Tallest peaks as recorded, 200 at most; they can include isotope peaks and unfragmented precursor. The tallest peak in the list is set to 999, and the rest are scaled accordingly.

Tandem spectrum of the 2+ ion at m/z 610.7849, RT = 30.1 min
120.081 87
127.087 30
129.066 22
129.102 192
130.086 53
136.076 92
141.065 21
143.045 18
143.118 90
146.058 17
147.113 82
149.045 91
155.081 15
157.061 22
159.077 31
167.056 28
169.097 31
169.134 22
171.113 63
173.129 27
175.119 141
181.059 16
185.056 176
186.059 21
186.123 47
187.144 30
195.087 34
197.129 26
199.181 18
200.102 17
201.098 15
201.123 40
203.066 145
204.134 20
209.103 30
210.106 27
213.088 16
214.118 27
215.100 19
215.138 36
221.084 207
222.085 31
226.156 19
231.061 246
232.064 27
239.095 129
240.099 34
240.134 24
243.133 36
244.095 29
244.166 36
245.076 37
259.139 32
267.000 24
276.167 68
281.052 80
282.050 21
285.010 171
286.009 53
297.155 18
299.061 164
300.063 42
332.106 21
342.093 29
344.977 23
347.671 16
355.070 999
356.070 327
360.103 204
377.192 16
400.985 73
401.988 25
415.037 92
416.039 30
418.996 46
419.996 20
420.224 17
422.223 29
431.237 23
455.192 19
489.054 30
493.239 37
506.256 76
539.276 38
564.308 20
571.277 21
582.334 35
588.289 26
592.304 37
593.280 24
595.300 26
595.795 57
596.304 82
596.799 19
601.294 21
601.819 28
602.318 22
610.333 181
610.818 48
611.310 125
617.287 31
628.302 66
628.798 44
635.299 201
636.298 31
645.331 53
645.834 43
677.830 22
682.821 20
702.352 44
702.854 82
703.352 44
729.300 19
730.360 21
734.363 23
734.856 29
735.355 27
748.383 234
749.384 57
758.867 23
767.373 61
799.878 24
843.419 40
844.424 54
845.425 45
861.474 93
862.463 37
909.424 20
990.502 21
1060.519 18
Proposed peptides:
- DDELLETETR | 99%
Modifications: none | Calculated monoisotopic mass: 1219.5568 Da | Error: -1.3 ppm | Matched intensity: 21% | Cleavages seen: 7 of 9 | Observed mass: 1219.555 Da | Order taken from the database: T7-E8
Peak identities: 175.12 [y1], 276.17 [y2], 506.26 [y4], 635.30 [y5], 748.38 [y6], 861.47 [y7], 431.24 [y7 2+], 990.50 [y8], 231.06 [b2], 360.10 [b3], 259.14 [y2-NH3], 617.29 [y5-H2O], 342.09 [b3-H2O], 203.07 [a2], 332.11 [a3], 232.06 [b2 13C], 636.30 [y5 13C], 749.38 [y6 13C]

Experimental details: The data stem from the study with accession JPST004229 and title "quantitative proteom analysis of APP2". Species sampled: Arabidopsis thaliana. The digest was prepared with trypsin. Peptides were fragmented with HCD and the spectra were recorded on Orbitrap Exploris 480.